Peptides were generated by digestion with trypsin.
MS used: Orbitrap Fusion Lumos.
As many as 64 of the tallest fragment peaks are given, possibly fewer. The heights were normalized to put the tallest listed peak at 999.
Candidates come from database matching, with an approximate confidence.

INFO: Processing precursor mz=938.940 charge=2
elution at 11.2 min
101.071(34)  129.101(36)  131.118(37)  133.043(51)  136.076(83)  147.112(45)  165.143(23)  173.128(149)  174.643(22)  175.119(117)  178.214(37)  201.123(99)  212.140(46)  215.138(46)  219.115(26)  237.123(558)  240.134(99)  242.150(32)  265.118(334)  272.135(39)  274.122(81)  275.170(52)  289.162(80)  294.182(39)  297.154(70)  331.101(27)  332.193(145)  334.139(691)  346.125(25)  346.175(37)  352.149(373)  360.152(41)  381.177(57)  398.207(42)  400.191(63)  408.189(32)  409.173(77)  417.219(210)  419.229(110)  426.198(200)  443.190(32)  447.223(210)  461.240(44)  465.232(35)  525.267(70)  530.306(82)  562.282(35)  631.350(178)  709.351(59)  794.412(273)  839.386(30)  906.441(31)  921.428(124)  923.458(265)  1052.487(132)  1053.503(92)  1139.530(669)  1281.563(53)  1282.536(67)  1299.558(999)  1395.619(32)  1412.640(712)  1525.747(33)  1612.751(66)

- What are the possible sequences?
  TYSILC[Carbamidomethyl]SEEYTIQNR - near certain, 99%

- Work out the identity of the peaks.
  175.119 (y1+); 289.162 (y2+); 417.219 (y3+); 530.306 (y4+); 631.350 (y5+); 794.412 (y6+); 923.458 (y7+); 1052.487 (y8+); 1139.530 (y9+); 1299.558 (y10+); 1412.640 (y11+); 1612.751 (y13+); 265.118 (b2+); 352.149 (b3+); 465.232 (b4+); 272.135 (y2-NH3+); 400.191 (y3-NH3+); 1281.563 (y10-H2O+); 1282.536 (y10-NH3+); 1395.619 (y11-NH3+); 334.139 (b3-H2O+); 447.223 (b4-H2O+); 237.123 (a2+); 173.128 (internal-SI-CO); 201.123 (internal-SI); 215.138 (internal-TI); 242.150 (internal-IQ); 274.122 (internal-LC[Carbamidomethyl]); 346.125 (internal-SEE); 101.071 (Q immonium); 133.043 (C(cam) immonium); 136.076 (Y immonium)

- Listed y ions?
  y1, y2, y3, y4, y5, y6, y7, y8, y9, y10, y11 and y13.

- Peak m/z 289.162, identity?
  The ion y2+ accounts for m/z 289.162: the last 2 residues (NR), charge 1+.

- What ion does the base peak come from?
  m/z 1299.558 is due to y10+, that is, the last 10 residues (CSEEYTIQNR), charge 1+.

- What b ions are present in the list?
  b2, b3 and b4.